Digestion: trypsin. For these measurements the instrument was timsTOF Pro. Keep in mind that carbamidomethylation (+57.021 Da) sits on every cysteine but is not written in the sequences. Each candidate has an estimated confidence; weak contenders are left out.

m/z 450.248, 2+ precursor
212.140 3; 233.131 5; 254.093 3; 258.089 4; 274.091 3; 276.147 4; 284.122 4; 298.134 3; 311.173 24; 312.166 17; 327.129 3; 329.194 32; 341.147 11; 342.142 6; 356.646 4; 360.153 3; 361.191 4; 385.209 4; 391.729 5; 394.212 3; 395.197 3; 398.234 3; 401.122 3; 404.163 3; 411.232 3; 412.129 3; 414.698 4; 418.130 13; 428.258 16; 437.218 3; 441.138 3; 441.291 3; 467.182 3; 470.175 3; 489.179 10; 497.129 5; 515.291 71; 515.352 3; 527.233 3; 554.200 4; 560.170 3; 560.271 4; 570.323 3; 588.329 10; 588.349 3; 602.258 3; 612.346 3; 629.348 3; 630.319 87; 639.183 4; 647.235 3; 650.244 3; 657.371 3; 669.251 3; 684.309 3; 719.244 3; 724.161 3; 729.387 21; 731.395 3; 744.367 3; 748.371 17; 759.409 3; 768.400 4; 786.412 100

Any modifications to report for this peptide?
No, nothing to report.

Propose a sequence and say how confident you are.
1) IGVDSVPGR (confident)

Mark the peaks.
312.17  y3-NH3
329.19  y3
385.21  b4
411.23  y4-NH3
428.26  y4
515.29  y5
630.32  y6
729.39  y7
768.40  y8-H2O
786.41  y8